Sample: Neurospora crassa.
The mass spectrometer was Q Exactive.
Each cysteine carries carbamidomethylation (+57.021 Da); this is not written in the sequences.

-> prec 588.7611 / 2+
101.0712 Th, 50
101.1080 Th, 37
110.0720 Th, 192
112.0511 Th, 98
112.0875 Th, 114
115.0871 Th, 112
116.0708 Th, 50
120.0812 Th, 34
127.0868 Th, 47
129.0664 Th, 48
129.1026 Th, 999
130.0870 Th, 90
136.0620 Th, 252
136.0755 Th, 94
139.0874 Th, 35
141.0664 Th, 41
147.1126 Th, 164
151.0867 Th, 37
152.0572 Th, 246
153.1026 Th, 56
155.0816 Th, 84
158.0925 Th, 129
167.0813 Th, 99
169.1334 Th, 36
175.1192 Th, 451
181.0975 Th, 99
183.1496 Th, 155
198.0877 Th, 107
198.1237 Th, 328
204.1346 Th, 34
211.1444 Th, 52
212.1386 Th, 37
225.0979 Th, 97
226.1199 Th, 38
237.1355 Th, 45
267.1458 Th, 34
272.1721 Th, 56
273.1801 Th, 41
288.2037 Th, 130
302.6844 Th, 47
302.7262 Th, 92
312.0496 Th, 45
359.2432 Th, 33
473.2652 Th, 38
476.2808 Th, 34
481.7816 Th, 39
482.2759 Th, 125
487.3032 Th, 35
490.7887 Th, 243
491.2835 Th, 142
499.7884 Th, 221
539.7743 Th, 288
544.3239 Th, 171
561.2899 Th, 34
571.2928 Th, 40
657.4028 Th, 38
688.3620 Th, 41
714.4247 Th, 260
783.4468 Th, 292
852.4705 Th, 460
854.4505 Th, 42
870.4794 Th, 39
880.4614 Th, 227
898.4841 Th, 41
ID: KS[Phospho]S[Phospho]GLGQALR (firm)
Modifications: phosphorylation on S2 and phosphorylation on S3; Monoisotopic mass: 1175.5101 Da; Precursor mass error: -2.1 ppm; Observed mass: 1175.508 Da; Order taken from the database: K1-S3
Peak labels: y1 175.1192, y2 288.2037, y3 359.2432, y4 487.3032, y5 544.3239, y6 657.4028, y7 714.4247, y1-NH3 158.0925, y8-H3PO4 783.4468, b2-H3PO4 198.1237, a1 101.1080, prec-H3PO4++ 539.7743, imm Q 101.0712, imm R-NH3 112.0875